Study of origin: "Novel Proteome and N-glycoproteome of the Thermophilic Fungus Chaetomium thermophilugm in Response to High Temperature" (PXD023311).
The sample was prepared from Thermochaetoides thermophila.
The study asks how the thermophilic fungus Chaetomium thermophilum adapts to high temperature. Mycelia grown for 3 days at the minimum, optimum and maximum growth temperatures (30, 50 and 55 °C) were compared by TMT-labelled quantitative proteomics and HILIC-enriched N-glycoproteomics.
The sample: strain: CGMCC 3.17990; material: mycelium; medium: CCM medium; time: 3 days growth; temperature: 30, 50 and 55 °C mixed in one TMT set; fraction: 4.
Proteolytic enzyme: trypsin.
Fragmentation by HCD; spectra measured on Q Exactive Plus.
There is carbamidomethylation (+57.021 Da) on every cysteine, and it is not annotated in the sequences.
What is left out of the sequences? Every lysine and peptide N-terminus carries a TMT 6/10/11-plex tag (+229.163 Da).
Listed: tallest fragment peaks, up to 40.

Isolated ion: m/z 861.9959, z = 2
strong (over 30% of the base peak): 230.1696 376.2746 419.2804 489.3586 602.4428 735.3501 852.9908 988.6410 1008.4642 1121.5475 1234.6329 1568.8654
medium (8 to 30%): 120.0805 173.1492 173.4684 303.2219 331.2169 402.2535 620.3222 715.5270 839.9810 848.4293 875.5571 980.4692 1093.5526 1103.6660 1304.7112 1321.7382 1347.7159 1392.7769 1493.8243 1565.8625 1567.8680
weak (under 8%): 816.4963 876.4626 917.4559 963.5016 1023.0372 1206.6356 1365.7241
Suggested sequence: TAW(+31.99)DLCLLLK
Estimated confidence: fairly confident, 90%
Modified residues: dioxidation on W3
Theoretical neutral mass: 1721.9792 Da
Mass error: -1.1 ppm
Backbone bonds with an ion: 9 of 9
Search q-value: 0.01
Protein: Ornithine aminotransferase (CTHT_0070940, G0SFI4)
Taxon: Chaetomium thermophilum
Neutral mass: 1721.977 Da
Order taken from the database: none
Assignments: 735.3501 (b4), 376.2746 (y1), 230.1696 (tag ion), 489.3586 (y2), 1234.6329 (b8), 1121.5475 (b7), 988.6410 (y6), 1008.4642 (b6), 602.4428 (y3), 852.9908 (parent-H2O(2+)), 331.2169 (b1), 875.5571 (y5), 848.4293 (b5), 1347.7159 (b9), 715.5270 (y4), 1304.7112 (y8-NH3), 402.2535 (b2), 1392.7769 (y9), 1103.6660 (y7), 620.3222 (b3), 980.4692 (a6), 303.2219 (a1), 1093.5526 (a7), 1321.7382 (y8), 1206.6356 (a8)